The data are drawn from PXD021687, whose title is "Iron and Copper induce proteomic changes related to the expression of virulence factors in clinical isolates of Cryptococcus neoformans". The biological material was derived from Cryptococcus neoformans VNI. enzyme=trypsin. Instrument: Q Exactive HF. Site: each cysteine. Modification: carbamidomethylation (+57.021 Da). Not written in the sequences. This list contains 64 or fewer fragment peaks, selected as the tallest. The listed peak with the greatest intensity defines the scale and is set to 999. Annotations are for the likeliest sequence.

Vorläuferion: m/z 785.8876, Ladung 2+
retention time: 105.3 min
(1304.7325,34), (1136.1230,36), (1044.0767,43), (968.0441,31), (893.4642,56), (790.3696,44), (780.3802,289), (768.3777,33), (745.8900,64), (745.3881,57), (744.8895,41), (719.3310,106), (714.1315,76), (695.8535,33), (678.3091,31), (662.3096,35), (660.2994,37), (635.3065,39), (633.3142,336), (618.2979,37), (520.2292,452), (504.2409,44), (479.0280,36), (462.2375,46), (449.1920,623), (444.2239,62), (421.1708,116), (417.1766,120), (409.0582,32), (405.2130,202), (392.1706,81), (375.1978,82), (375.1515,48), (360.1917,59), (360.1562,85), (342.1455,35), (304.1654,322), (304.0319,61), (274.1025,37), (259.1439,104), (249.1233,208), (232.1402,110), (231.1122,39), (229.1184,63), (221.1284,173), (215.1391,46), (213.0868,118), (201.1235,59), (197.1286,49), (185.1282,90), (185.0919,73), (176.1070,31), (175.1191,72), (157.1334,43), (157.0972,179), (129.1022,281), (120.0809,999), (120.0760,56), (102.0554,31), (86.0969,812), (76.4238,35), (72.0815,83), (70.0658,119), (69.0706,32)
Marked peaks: {"175.1191": "y1", "232.1402": "y2", "392.1706": "y3", "449.1920": "y4", "520.2292": "y5", "633.3142": "y6", "780.3802": "y7", "893.4642": "y8", "157.0972": "b2", "304.1654": "b3", "405.2130": "b4", "462.2375": "b5", "678.3091": "b7", "444.2239": "b5-18", "660.2994": "b7-18", "129.1022": "a2", "157.1334": "LA-28 internal", "185.1282": "LA internal", "197.1286": "TL-18 internal", "215.1391": "TL internal", "221.1284": "FT-28 internal", "231.1122": "FT-18 internal", "249.1233": "FT internal", "274.1025": "TGD internal", "375.1515": "TGDT internal", "421.1708": "FTGD internal", "72.0815": "immonium V", "86.0969": "immonium L/I", "120.0809": "immonium F"}
Interpretation: GVFTGDTLFLAGCGR
Posterior probability: 99%
Mods: only the fixed ones
Formula: C69H107N19O21S
Matched intensity: 75%
Bond coverage: 12 of 14
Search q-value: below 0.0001
Organism: Cryptococcus neoformans
Observed mass: 1569.761 Da
Stretches of unproven order: G1-V2, D6-T7